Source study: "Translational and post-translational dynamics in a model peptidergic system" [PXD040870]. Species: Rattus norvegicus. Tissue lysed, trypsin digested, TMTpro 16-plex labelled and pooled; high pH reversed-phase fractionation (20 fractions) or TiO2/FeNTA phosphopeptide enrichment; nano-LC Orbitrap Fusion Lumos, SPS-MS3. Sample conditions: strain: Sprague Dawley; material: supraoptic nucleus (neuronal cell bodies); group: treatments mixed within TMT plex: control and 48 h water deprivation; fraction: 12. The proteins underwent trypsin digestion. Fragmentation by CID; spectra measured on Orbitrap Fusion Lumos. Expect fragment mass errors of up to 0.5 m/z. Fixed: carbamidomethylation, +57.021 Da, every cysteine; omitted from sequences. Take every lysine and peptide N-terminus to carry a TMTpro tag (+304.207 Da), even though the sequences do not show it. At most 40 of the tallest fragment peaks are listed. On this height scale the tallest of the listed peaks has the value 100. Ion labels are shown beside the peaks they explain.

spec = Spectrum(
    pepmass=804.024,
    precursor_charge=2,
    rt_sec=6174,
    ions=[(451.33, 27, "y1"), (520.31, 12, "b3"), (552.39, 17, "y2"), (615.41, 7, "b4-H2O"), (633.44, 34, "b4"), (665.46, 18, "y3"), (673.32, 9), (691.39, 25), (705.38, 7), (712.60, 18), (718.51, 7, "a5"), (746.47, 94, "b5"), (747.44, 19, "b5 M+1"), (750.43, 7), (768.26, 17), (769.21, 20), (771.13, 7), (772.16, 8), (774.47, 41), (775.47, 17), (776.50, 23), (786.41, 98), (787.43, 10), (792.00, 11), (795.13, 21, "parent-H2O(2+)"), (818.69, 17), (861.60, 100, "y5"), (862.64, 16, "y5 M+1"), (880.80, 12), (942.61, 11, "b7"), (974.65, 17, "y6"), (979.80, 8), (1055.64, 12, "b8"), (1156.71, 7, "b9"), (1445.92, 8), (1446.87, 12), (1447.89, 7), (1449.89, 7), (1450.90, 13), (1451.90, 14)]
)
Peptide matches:
1. GASLLPVLTK (confident)
Modifications: only the fixed ones; Molecular formula: C62[13C]14H133N13[15N]4O19; Calculated monoisotopic mass: 1606.0315 Da; Backbone bonds with an ion: 6 of 9; Protein: Triokinase/FMN cyclase (Tkfc, Q4KLZ6); Organism: Rattus norvegicus; Order taken from the database: G1-S3, P6-V7